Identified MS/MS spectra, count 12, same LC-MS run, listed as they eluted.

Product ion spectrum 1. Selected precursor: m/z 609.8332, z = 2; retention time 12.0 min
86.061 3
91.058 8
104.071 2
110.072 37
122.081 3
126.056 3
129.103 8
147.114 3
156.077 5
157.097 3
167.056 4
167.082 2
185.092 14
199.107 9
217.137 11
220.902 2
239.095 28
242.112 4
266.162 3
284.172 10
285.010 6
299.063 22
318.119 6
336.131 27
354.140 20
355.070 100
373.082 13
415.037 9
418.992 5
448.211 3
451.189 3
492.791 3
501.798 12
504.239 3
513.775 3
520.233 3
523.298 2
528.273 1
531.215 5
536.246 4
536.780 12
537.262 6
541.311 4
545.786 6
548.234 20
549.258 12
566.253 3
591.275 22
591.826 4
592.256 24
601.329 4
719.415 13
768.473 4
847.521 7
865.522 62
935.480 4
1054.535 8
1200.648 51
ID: ESHPVKSGIHK
How sure: 0.99
Alternatives: none close
What each peak is: {"147.114": "y1", "284.172": "y2", "541.311": "y5", "768.473": "y7", "865.522": "y8", "501.798": "y9 2+", "354.140": "b3", "451.189": "b4", "935.480": "b9", "536.780": "b10 2+", "129.103": "y1-H2O", "266.162": "y2-H2O", "523.298": "y5-H2O", "847.521": "y8-H2O", "492.791": "y9-H2O 2+", "336.131": "b3-H2O", "1054.535": "b10-H2O", "528.273": "b10-NH3 2+", "601.329": "p-NH3 2+", "110.072": "Imm-H"}

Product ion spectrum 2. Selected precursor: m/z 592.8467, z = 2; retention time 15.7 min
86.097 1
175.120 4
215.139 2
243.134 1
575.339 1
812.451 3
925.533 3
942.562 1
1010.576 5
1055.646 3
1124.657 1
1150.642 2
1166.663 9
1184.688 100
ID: EIINQQRKR
How sure: 0.90
Alternatives: none close
What each peak is: {"175.120": "y1", "942.562": "y7", "1055.646": "y8", "243.134": "b2", "1010.576": "b8", "812.451": "y6-NH3", "925.533": "y7-NH3", "215.139": "a2", "1184.688": "p", "86.097": "Imm-L/I"}

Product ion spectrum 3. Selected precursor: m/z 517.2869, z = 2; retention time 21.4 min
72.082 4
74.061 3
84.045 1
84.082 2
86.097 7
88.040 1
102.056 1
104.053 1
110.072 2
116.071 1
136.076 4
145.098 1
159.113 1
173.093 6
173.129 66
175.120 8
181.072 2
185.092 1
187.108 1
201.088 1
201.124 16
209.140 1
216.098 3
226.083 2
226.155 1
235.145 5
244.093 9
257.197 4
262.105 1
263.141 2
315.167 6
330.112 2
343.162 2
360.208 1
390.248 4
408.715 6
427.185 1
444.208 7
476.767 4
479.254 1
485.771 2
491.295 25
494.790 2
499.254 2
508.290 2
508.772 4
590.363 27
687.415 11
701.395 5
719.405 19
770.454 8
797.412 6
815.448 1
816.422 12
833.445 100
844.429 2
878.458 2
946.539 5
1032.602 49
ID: SINEVTSKR
How sure: 0.99
Alternatives: none close
What each peak is: {"175.120": "y1", "390.248": "y3", "491.295": "y4", "590.363": "y5", "719.405": "y6", "360.208": "y6 2+", "833.445": "y7", "946.539": "y8", "201.124": "b2", "315.167": "b3", "444.208": "b4", "701.395": "y6-H2O", "815.448": "y7-H2O", "816.422": "y7-NH3", "408.715": "y7-NH3 2+", "427.185": "b4-NH3", "173.129": "a2", "508.772": "p-NH3 2+", "216.098": "int NE-CO", "226.083": "int NE-H2O", "244.093": "int NE", "343.162": "int NEV", "72.082": "Imm-V", "74.061": "Imm-T", "84.045": "Imm-E-H2O", "84.082": "Imm-K-NH3", "86.097": "Imm-L/I", "102.056": "Imm-E"}

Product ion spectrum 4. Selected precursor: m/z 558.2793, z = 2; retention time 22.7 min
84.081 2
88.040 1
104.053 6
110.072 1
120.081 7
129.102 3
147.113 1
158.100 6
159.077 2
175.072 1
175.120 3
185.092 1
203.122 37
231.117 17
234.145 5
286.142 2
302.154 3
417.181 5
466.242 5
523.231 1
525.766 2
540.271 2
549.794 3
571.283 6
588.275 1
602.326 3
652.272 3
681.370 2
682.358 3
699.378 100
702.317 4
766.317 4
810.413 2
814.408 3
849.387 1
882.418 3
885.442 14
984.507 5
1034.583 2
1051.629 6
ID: MVADPPRDSK
How sure: 0.99
Alternatives: none close
What each peak is: {"147.113": "y1", "234.145": "y2", "602.326": "y5", "699.378": "y6", "814.408": "y7", "885.442": "y8", "984.507": "y9", "231.117": "b2", "302.154": "b3", "417.181": "b4", "882.418": "b8", "129.102": "y1-H2O", "681.370": "y6-H2O", "682.358": "y6-NH3", "203.122": "a2", "286.142": "int VAD", "466.242": "int DPPR", "84.081": "Imm-K-NH3", "88.040": "Imm-D", "104.053": "Imm-M"}

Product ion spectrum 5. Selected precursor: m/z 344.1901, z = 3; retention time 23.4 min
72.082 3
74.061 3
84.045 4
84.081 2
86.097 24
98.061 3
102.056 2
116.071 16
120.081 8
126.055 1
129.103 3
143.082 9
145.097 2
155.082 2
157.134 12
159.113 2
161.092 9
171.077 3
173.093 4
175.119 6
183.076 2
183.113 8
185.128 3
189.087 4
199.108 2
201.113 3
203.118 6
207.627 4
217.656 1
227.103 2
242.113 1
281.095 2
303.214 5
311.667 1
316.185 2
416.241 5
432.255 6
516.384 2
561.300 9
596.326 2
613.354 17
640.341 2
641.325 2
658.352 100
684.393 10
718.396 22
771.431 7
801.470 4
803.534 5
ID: STALPEEKR
How sure: 0.99
Alternatives: none close
What each peak is: {"175.119": "y1", "303.214": "y2", "432.255": "y3", "561.300": "y4", "658.352": "y5", "771.431": "y6", "189.087": "b2", "207.627": "y3-H2O 2+", "640.341": "y5-H2O", "641.325": "y5-NH3", "171.077": "b2-H2O", "242.113": "b3-H2O", "161.092": "a2", "145.097": "int TA-CO", "155.082": "int TA-H2O", "157.134": "int AL-CO", "173.093": "int TA", "185.128": "int AL", "199.108": "int PE-CO", "227.103": "int PE", "74.061": "Imm-T", "84.045": "Imm-E-H2O", "84.081": "Imm-K-NH3", "86.097": "Imm-L/I", "102.056": "Imm-E"}

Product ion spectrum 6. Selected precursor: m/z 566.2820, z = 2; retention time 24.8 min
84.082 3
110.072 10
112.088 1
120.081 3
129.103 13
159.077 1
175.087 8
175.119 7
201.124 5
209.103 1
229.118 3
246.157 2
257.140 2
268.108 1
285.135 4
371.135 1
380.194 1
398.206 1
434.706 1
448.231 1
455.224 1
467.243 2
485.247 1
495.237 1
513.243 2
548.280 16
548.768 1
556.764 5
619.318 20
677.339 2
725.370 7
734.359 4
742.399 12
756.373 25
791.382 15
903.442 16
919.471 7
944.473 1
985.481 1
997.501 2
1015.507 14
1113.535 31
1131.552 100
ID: EVFHAGTSQR
How sure: 0.99
Alternatives: none close
What each peak is: {"175.119": "y1", "548.280": "y5", "619.318": "y6", "756.373": "y7", "903.442": "y8", "229.118": "b2", "513.243": "b4", "985.481": "y9-NH3", "495.237": "b4-H2O", "201.124": "a2", "485.247": "a4", "1131.552": "p", "110.072": "Imm-H", "112.088": "Imm-R-NH3", "120.081": "Imm-F"}

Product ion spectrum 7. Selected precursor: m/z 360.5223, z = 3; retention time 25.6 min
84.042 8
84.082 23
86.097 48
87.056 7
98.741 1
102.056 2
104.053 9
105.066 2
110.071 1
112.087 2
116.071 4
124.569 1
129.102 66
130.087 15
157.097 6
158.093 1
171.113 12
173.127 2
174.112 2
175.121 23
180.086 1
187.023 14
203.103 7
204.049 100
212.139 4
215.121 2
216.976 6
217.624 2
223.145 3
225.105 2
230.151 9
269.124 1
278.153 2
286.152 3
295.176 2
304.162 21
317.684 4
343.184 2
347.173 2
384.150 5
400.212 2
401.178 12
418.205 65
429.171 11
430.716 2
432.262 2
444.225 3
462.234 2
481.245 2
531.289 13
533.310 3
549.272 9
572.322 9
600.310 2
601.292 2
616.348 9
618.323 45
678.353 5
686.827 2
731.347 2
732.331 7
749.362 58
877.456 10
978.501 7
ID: TTKMSLNER
How sure: 0.99
Alternatives: none close
What each peak is: {"175.121": "y1", "304.162": "y2", "418.205": "y3", "531.289": "y4", "618.323": "y5", "749.362": "y6", "877.456": "y7", "978.501": "y8", "203.103": "b2", "462.234": "b4", "549.272": "b5", "158.093": "y1-NH3", "286.152": "y2-H2O", "401.178": "y3-NH3", "600.310": "y5-H2O", "601.292": "y5-NH3", "731.347": "y6-H2O", "732.331": "y6-NH3", "430.716": "y7-NH3 2+", "481.245": "y8-NH3 2+", "157.097": "b3-H2O 2+", "444.225": "b4-H2O", "212.139": "int TK-H2O", "230.151": "int TK", "347.173": "int KMS", "84.082": "Imm-K-NH3", "86.097": "Imm-L/I", "87.056": "Imm-N", "102.056": "Imm-E", "104.053": "Imm-M", "112.087": "Imm-R-NH3"}

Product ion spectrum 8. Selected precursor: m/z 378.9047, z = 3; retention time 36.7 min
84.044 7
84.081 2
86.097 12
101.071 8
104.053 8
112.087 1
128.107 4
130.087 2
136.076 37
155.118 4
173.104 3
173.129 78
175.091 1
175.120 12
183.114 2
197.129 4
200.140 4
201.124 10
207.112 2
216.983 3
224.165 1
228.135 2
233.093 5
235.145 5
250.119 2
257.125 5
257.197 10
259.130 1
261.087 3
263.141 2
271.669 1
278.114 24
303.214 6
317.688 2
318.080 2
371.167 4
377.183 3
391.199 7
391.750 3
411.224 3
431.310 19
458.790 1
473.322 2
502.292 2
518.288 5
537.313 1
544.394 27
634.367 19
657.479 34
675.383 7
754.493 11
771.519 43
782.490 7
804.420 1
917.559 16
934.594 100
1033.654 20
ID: TVYNLIKKR
How sure: 0.99
Alternatives: none close
What each peak is: {"175.120": "y1", "303.214": "y2", "431.310": "y3", "544.394": "y4", "657.479": "y5", "771.519": "y6", "934.594": "y7", "1033.654": "y8", "201.124": "b2", "754.493": "y6-NH3", "917.559": "y7-NH3", "183.114": "b2-H2O", "173.129": "a2", "200.140": "int NL-CO", "228.135": "int NL", "235.145": "int VY-CO", "250.119": "int YN-CO", "257.197": "int KK", "263.141": "int VY", "278.114": "int YN", "377.183": "int VYN", "391.199": "int YNL", "84.081": "Imm-K-NH3", "86.097": "Imm-L/I", "112.087": "Imm-R-NH3", "136.076": "Imm-Y"}

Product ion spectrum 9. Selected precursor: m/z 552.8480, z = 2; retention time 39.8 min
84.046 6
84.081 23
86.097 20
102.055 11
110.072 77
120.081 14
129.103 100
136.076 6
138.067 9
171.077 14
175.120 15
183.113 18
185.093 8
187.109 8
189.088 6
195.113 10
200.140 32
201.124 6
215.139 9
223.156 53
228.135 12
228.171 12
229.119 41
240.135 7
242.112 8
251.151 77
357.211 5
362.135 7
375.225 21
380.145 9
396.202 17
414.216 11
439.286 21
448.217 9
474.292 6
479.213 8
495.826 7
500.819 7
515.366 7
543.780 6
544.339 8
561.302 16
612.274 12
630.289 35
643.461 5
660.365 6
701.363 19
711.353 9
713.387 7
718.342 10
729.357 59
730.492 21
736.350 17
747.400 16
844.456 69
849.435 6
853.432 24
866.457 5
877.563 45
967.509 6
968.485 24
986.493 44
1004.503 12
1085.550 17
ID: NIFSKKVLR
How sure: 0.99
Alternatives: none close
What each peak is: {"175.120": "y1", "515.366": "y4", "643.461": "y5", "730.492": "y6", "877.563": "y7", "439.286": "y7 2+", "495.826": "y8 2+", "228.135": "b2", "200.140": "a2", "544.339": "p-NH3 2+", "84.081": "Imm-K-NH3", "86.097": "Imm-L/I", "120.081": "Imm-F"}
Likely co-fragmented peptide: HLYSEVKEV, charge 2, m/z 552.29; its peaks: b2 251.151, y3 375.225, b3 414.216, y4 474.292, b5 630.289, b6 729.357, y7 853.432, b8 986.493

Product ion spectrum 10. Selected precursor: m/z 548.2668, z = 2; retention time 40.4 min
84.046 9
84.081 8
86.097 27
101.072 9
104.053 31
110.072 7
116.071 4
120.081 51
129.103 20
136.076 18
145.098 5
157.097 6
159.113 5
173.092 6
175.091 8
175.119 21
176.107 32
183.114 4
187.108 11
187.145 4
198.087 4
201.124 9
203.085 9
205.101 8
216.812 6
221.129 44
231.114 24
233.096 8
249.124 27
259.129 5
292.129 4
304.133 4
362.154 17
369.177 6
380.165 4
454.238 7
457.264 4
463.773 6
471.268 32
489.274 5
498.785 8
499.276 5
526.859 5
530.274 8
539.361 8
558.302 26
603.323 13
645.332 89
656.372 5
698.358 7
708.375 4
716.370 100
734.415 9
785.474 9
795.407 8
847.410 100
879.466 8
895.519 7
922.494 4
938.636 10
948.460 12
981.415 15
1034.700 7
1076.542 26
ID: FTMASSPAQR
How sure: 0.99
Alternatives: none close
What each peak is: {"175.119": "y1", "471.268": "y4", "558.302": "y5", "645.332": "y6", "716.370": "y7", "847.410": "y8", "948.460": "y9", "249.124": "b2", "380.165": "b3", "454.238": "y4-NH3", "698.358": "y7-H2O", "231.114": "b2-H2O", "362.154": "b3-H2O", "221.129": "a2", "175.091": "int MA-CO", "203.085": "int MA", "205.101": "int TM-CO", "233.096": "int TM", "304.133": "int TMA", "84.046": "Imm-Q-NH3", "101.072": "Imm-Q", "104.053": "Imm-M", "120.081": "Imm-F"}

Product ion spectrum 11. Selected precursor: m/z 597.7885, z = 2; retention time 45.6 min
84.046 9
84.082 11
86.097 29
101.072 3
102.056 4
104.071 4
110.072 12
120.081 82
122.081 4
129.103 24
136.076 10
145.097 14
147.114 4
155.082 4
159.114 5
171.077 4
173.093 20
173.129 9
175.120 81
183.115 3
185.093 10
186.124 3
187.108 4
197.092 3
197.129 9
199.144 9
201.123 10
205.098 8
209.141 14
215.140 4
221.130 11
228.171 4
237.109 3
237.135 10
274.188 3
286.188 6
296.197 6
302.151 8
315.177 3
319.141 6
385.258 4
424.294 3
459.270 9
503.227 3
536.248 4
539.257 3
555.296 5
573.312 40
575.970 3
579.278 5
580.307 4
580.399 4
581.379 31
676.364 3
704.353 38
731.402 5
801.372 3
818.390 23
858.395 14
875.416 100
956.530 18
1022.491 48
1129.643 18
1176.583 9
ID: ATFGNMNNAVR
How sure: 0.99
Alternatives: none close
What each peak is: {"175.120": "y1", "274.188": "y2", "459.270": "y4", "573.312": "y5", "704.353": "y6", "818.390": "y7", "875.416": "y8", "1022.491": "y9", "173.093": "b2", "801.372": "y7-NH3", "858.395": "y8-NH3", "155.082": "b2-H2O", "302.151": "b3-H2O", "145.097": "a2", "205.098": "int FG", "319.141": "int FGN", "120.081": "Imm-F"}

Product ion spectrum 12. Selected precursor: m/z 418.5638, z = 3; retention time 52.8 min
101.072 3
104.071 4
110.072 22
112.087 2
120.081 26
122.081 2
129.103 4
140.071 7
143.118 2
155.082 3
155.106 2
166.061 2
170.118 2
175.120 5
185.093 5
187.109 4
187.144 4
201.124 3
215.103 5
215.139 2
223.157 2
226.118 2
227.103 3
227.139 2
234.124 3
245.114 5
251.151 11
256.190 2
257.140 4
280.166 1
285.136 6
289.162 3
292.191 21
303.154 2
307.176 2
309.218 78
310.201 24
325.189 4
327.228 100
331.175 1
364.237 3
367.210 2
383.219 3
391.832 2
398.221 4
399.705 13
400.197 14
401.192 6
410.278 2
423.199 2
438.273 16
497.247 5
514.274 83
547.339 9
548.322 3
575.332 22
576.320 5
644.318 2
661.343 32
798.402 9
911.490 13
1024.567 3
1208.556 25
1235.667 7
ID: QTILHFPQNR
How sure: 0.99
Alternatives: none close
What each peak is: {"175.120": "y1", "289.162": "y2", "514.274": "y4", "661.343": "y5", "331.175": "y5 2+", "798.402": "y6", "399.705": "y6 2+", "911.490": "y7", "1024.567": "y8", "400.197": "y3-NH3", "497.247": "y4-NH3", "644.318": "y5-NH3", "325.189": "b3-H2O", "438.273": "b4-H2O", "575.332": "b5-H2O", "576.320": "b5-NH3", "101.072": "a1", "187.144": "int TI-CO", "215.139": "int TI", "223.157": "int LH-CO", "226.118": "int PQ", "251.151": "int LH", "257.140": "int HF-CO", "285.136": "int HF", "364.237": "int ILH", "398.221": "int LHF", "110.072": "Imm-H", "112.087": "Imm-R-NH3", "120.081": "Imm-F"}

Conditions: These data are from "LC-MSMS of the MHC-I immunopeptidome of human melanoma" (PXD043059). The biological material was derived from Homo sapiens. Conditions of this sample: extract: MHC class I immunoprecipitated peptides. Prep note: protease digestion skipped. MS used: orbitrap.